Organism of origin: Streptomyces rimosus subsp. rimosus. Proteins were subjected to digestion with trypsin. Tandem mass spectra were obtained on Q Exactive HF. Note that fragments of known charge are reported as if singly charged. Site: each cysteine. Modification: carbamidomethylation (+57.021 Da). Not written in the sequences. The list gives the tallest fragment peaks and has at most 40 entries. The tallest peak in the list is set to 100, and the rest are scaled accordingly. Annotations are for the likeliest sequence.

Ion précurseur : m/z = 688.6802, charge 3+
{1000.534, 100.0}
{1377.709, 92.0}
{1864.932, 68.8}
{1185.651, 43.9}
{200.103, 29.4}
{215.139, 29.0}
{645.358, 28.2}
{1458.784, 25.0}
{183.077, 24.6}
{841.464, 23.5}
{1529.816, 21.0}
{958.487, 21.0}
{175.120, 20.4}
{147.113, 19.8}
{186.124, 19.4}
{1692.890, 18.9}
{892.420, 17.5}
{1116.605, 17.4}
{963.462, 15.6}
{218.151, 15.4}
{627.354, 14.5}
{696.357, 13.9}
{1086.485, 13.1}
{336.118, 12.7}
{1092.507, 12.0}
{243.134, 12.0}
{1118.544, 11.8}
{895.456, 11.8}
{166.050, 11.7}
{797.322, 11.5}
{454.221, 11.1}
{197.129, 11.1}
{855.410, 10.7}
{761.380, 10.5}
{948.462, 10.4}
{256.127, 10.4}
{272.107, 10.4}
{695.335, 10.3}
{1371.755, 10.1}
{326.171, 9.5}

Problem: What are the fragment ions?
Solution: 147.11 [y1 +K] | 218.15 [y2 +A] | 1000.53 [y9] | 1185.65 [y11 +GK] | 1371.76 [y13 +SV] | 1458.78 [y14 +S] | 1529.82 [y15 +A] | 1692.89 [y16 +Y] | 1864.93 [y18 +GD] | 200.10 [b2 +AQ] | 695.34 [b14++] | 895.46 [y17-H2O++] | 183.08 [b2-NH3] | 186.12 [int(GK)] | 197.13 [int(PV)] | 215.14 [int(LE-CO)] | 243.13 [int(LE)] | 326.17 [int(PVE)] | 336.12 [int(GDY)] | 696.36 [int(PVEQLE)]

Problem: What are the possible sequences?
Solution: AQGDYASSVGKPVEQLESAK (99%)

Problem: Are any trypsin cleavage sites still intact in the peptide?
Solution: No missed sites.